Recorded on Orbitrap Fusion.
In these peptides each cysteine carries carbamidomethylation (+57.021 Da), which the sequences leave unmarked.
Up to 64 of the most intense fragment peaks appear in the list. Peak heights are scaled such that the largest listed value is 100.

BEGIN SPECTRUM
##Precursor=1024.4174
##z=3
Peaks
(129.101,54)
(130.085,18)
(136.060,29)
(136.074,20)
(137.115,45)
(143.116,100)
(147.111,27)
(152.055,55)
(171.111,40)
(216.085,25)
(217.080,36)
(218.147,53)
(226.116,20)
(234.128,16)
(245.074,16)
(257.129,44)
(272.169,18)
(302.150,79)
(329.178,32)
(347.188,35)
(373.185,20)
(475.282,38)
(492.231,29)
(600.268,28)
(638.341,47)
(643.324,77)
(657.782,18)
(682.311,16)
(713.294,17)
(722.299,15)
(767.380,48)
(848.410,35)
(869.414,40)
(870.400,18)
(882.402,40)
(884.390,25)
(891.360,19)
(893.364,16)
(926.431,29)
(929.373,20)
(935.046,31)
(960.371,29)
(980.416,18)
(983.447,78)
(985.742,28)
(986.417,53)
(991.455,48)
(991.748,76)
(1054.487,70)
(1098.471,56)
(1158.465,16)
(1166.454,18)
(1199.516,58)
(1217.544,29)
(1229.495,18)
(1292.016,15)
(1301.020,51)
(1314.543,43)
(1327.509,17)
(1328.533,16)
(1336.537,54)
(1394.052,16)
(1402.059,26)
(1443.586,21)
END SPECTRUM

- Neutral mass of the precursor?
  3070.230 Da, calculated as (m/z − 1.00728) × 3.

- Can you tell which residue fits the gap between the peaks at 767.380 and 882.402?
  It works out to 115.022, which fits aspartate (D) (residue mass 115.027).

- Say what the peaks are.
  129.101 [y1-H2O], 130.085 [y1-NH3], 136.074 [Imm-Y], 143.116 [a2], 147.111 [y1], 171.111 [b2], 217.080 [internal DT], 218.147 [y2], 245.074 [internal ED], 302.150 [b3], 329.178 [y3-H2O], 347.188 [y3], 373.185 [b4], 475.282 [y4], 492.231 [y8 2+], 600.268 [y10 2+], 638.341 [y5], 643.324 [b7], 657.782 [y11 2+], 713.294 [y12-H2O 2+], 722.299 [y12 2+], 767.380 [y6], 869.414 [b9], 882.402 [y7], 926.431 [b10], 960.371 [y16-H3PO4 2+], 983.447 [y8], 991.748 [prec-H3PO4 3+], 1054.487 [b11], 1098.471 [y9], 1199.516 [y10], 1217.544 [b12], 1301.020 [y23-H3PO4 2+], 1314.543 [y11], 1336.537 [y24-H3PO4 2+], 1402.059 [y25-H3PO4 2+], 1443.586 [y12]

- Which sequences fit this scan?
  GLMAGGRPEGQYS[Phospho]EDEDTDTDEYKEAK
Confidence: high, 99%

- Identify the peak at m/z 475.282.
  m/z 475.282 represents y4, namely the last 4 residues (KEAK), charge 1+.

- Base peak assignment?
  You are looking at a2 at m/z 143.116, which corresponds to the first 2 residues (GL), charge 1+, minus CO.